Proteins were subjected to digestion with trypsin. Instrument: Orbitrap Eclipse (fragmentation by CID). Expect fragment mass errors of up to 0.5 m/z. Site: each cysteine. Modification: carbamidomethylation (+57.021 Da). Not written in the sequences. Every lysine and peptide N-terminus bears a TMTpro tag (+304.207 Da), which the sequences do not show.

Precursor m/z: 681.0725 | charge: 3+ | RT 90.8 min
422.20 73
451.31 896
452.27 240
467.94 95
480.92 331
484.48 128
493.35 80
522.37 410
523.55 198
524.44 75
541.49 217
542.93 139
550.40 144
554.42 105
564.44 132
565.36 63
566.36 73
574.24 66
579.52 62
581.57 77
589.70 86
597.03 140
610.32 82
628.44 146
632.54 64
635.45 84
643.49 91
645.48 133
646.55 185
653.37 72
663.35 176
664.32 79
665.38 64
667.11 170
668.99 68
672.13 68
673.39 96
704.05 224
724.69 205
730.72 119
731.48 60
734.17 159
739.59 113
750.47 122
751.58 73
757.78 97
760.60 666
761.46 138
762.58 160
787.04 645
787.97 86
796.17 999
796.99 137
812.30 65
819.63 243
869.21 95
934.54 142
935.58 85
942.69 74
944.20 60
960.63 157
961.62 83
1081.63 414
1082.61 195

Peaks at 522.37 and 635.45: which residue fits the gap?
Taking the difference yields 113.08, in agreement with leucine or isoleucine (L/I), residue mass 113.08.

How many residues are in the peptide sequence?
The peptide has 13 residues.

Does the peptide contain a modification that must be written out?
No, none to report.

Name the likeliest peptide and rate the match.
{"IGVTCVFPIDLAK": "confident"}

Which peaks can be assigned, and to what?
451.31: y1 | 452.27: y1 M+1 | 467.94: b6²⁺ | 480.92: y6²⁺ | 522.37: y2 | 541.49: b7²⁺ | 554.42: y7²⁺ | 635.45: y3 | 646.55: b9²⁺ | 704.05: b10²⁺ | 750.47: y4 | 760.60: b11²⁺ | 787.04: b12-H2O²⁺ | 796.17: b12²⁺ | 934.54: b6 | 935.58: b6 M+1 | 942.69: y6-H2O | 960.63: y6 | 961.62: y6 M+1 | 1081.63: b7 | 1082.61: b7 M+1

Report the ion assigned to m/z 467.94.
Ion: b6²⁺. m/z: 467.94. Corresponds to the first 6 residues (IGVTCV), charge 2+.